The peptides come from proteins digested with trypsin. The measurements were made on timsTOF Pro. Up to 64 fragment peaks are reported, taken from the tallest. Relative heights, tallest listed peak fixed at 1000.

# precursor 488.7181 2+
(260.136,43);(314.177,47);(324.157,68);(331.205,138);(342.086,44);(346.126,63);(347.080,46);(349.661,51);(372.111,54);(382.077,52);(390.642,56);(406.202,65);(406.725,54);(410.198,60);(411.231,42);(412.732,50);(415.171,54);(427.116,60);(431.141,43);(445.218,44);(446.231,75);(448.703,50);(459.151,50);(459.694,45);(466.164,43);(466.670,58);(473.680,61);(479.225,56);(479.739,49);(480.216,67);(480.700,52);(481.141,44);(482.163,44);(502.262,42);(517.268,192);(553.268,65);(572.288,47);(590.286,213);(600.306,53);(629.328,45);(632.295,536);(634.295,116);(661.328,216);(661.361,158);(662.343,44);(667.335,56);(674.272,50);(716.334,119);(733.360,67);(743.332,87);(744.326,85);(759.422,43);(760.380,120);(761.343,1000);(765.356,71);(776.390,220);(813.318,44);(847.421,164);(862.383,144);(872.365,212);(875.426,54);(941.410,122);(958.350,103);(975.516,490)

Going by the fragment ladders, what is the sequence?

Precursor at m/z 488.7181 and 2+, hence neutral mass 975.422 Da.

Start at 19.018 (water plus a proton) and follow the y series from the C-terminus:
y(n) 331.205: +312.187 = tentatively R + R
y(n) 446.231: +115.026 = D
y(n) 517.268: +71.037 = A
y(n) 632.295: +115.027 = D
y(n) 761.343: +129.048 = E
y(n) 862.383: +101.040 = T
Taking the last y ion from MH+ leaves 114.05 = N

The steps fix NTEDAD<gap 312.187>, where a mass stands for residues that they leave open.

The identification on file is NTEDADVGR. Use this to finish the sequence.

Gap 312.187 -> VGR (312.191)
The whole peptide comes to 975.426 Da, against 975.422 measured.

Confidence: 0.99
Fragment assignments:
- y(3)-NH3, 314.177
- y(3), 331.205
- y(4), 446.231
- y(5), 517.268
- y(6), 632.295
- y(7)-H2O, 743.332
- y(7), 761.343
- y(8), 862.383